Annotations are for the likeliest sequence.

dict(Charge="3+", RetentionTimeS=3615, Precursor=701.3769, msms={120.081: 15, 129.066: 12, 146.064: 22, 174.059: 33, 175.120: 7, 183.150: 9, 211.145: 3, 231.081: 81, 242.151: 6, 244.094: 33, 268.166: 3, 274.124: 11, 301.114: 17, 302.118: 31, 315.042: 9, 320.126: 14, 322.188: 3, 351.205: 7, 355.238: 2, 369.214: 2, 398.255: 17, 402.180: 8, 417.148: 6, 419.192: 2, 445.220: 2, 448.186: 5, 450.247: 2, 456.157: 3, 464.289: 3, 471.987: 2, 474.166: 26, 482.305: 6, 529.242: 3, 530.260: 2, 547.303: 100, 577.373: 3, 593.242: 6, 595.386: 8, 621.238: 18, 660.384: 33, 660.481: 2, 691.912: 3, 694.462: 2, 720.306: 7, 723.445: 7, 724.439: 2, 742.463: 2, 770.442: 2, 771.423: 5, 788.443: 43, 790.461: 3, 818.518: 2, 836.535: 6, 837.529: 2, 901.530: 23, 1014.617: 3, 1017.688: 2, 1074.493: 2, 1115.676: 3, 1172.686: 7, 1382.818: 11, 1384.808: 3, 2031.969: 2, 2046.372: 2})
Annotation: 175.120 = y1 +R, 322.188 = y2 +F, 450.247 = y3 +Q, 547.303 = y4 +P, 660.384 = y5 +L, 788.443 = y6 +Q, 901.530 = y7 +L, 1014.617 = y8 +L, 1115.676 = y9 +T, 1172.686 = y10 +G, 1382.818 = y12 +PL, 691.912 = y12^2, 174.059 = b1 +(ac)-M, 231.081 = b2 +G, 302.118 = b3 +A, 417.148 = b4 +D, 474.166 = b5 +G, 621.238 = b6 +F, 720.306 = b7 +V, 771.423 = y6-17, 456.157 = b5-18, 146.064 = a1, 274.124 = a3, 593.242 = a6, 129.066 = int. GA, 183.150 = int. PL-28, 211.145 = int. PL, 242.151 = int. LQ, 244.094 = int. GAD, 268.166 = int. PLG, 301.114 = int. GADG, 320.126 = int. DGF, 355.238 = int. LLQ, 369.214 = int. PLGT, 419.192 = int. DGFV, 595.386 = int. PLGTLL, 120.081 = immonium F
Best match: (ac)-MGADGFVPLGTLLQLPQFR
Posterior probability: 0.99
Next best: -
Modifications: acetylation on the N-terminus
Backbone bonds with an ion: 17 of 18
Source protein: tRNA 2'-phosphotransferase 1 (TRPT1, Q86TN4)
Taxon: Homo sapiens
Measured neutral mass: 2101.109 Da
Residues the ladder does not order: P8-L9

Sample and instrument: Material from Homo sapiens was analysed. The fragmentation method was HCD.